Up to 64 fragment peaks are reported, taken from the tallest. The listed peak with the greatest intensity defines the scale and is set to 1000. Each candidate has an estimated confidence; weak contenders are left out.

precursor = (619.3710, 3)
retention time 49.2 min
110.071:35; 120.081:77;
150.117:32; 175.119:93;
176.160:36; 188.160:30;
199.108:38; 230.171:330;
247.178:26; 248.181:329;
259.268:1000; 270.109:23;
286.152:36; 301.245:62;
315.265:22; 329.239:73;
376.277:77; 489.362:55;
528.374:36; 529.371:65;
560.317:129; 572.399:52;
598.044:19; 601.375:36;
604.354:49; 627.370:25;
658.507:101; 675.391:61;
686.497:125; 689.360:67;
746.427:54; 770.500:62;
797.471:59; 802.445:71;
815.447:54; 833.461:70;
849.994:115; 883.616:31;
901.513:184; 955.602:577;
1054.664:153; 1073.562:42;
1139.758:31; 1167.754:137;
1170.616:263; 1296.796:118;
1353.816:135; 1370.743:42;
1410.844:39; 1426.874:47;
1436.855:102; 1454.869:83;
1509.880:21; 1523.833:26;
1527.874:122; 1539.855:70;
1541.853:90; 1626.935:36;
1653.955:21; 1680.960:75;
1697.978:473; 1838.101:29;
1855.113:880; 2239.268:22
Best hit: [TMT6plex]-VK[TMT6plex]PGDVLEGTVQR (very strong)
Modified residues: a TMT 6/10/11-plex tag on the N-terminus and a TMT 6/10/11-plex tag on K2
Molecular formula: C76[13C]8H144N20[15N]2O24
Intensity explained: 42%
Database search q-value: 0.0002
Species: Bacillus subtilis
Fragment matches: 175.119 y_1, 230.171 tag ion, 270.109 internal PGD, 286.152 y_2-NH3, 301.245 a_1, 329.239 b_1, 560.317 y_5, 627.370 internal K[TMT6plex]PGD, 658.507 a_2, 686.497 b_2, 689.360 y_6, 802.445 y_7, 901.513 y_8, 955.602 b_5, 1054.664 b_6, 1073.562 y_10, 1139.758 a_7, 1167.754 b_7, 1170.616 y_11, 1296.796 b_8, 1353.816 b_9, 1426.874 a_10, 1436.855 b_10-H2O, 1454.869 b_10, 1527.874 y_12

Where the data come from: Organism: Bacillus subtilis PY79. The sample: strain: PY79; material: mature spores; extract: high pH reversed-phase peptide fraction; fraction: 8. Digestion: trypsin. The instrument used was Orbitrap Fusion.